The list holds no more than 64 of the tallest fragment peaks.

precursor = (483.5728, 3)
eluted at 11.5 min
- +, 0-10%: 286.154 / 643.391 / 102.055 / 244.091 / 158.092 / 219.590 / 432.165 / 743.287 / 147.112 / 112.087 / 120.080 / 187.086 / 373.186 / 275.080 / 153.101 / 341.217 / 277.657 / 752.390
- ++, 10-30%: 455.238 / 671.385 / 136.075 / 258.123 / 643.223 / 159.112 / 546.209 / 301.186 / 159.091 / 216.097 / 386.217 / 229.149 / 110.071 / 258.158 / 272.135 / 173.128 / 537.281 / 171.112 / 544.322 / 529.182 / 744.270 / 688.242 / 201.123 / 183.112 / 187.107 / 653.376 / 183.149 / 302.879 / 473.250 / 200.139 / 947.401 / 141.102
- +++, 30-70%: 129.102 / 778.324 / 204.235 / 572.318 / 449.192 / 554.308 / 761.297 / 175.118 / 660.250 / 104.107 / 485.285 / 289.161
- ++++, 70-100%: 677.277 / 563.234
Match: KAWVSVTNNC[+57.0215]NR (confidence 0.99)
Precursor error: -1.7 ppm; Explained intensity: 67%; Bond coverage: 10 of 11; Neutral mass: 1447.697 Da
Fragment annotation: 175.12 (y(1)), 289.16 (y(2)), 449.19 (y(3)), 563.23 (y(4)), 677.28 (y(5)), 778.32 (y(6)), 200.14 (b(2)), 386.22 (b(3)), 485.29 (b(4)), 572.32 (b(5)), 671.39 (b(6)), 158.09 (y(1)-NH3), 272.14 (y(2)-NH3), 432.17 (y(3)-NH3), 546.21 (y(4)-NH3), 660.25 (y(5)-NH3), 761.30 (y(6)-NH3), 947.40 (y(8)-NH3), 183.11 (b(2)-NH3), 554.31 (b(5)-H2O), 277.66 (b(5)-H2O++), 653.38 (b(6)-H2O), 544.32 (a(5)), 643.39 (a(6)), 159.11 (internal VS-CO), 173.13 (internal VT-CO), 187.11 (internal VS), 201.12 (internal VT), 216.10 (internal TN), 258.12 (internal AW), 258.16 (internal WV-CO), 275.08 (internal NC[+57.0215]), 286.15 (internal WV), 373.19 (internal WVS), 112.09 (R-NH3 immonium), 159.09 (W immonium)

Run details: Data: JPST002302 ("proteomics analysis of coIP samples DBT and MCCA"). The sample was taken from Mus musculus. Enzyme: trypsin. Tandem mass spectra were obtained on Q Exactive by means of HCD fragmentation.